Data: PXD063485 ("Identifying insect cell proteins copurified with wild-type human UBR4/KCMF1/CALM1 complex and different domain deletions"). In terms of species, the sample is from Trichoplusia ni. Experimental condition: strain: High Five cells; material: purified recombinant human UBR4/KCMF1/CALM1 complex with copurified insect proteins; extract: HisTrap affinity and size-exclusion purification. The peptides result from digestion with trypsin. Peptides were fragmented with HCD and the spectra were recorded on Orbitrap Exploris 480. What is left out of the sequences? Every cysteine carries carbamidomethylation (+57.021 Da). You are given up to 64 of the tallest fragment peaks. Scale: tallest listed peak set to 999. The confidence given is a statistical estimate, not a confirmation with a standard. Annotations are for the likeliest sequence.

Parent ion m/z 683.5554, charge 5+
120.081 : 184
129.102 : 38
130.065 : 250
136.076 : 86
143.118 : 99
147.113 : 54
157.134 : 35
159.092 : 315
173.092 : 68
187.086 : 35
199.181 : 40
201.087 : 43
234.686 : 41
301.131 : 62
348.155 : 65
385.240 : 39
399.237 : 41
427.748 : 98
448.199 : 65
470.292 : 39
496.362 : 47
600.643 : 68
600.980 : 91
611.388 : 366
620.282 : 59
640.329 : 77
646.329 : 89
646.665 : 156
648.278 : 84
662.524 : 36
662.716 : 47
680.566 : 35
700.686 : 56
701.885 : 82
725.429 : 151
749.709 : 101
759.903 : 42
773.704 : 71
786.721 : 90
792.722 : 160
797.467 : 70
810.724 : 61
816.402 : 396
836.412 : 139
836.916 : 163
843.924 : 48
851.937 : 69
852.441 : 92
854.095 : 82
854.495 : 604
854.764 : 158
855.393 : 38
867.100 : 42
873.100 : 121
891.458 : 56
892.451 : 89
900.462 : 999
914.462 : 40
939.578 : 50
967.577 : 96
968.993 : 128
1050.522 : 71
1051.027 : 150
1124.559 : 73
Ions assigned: 147.11 -> y(1), 701.89 -> y(11)^2, 851.94 -> y(14)^2, 900.46 -> y(15)^2, 600.64 -> y(15)^3, 968.99 -> y(16)^2, 646.33 -> y(16)^3, 1050.52 -> y(17)^2, 700.69 -> y(17)^3, 749.71 -> y(18)^3, 792.72 -> y(19)^3, 816.40 -> y(20)^3, 854.10 -> y(21)^3, 873.10 -> y(22)^3, 496.36 -> b(4), 611.39 -> b(5), 797.47 -> b(6), 399.24 -> b(6)^2, 854.50 -> b(7), 427.75 -> b(7)^2, 967.58 -> b(8), 129.10 -> y(1)-H2O, 891.46 -> y(15)-H2O^2, 939.58 -> a(8), 173.09 -> int. AE-CO, 201.09 -> int. AE, 301.13 -> int. YH, 348.16 -> int. AEF, 448.20 -> int. FYH, 120.08 -> imm. F, 136.08 -> imm. Y, 159.09 -> imm. W, 600.98 -> y(15)^3+i, 646.67 -> y(16)^3+i, 852.44 -> y(14)^2+i, 1051.03 -> y(17)^2+i
Peptide call: LRLIDWGLAEFYHPGQDYNVRVASRYFK
ID confidence: 90%
Also possible: n/a
Molecular formula: C160H233N43O41
Monoisotopic mass: 3412.7469 Da
Backbone bonds with an ion: 13 of 27
Source protein: Casein kinase II subunit alpha (LOC113496312, A0A7E5VSF8)
Taxon: Trichoplusia ni
Measured neutral mass: 3412.741 Da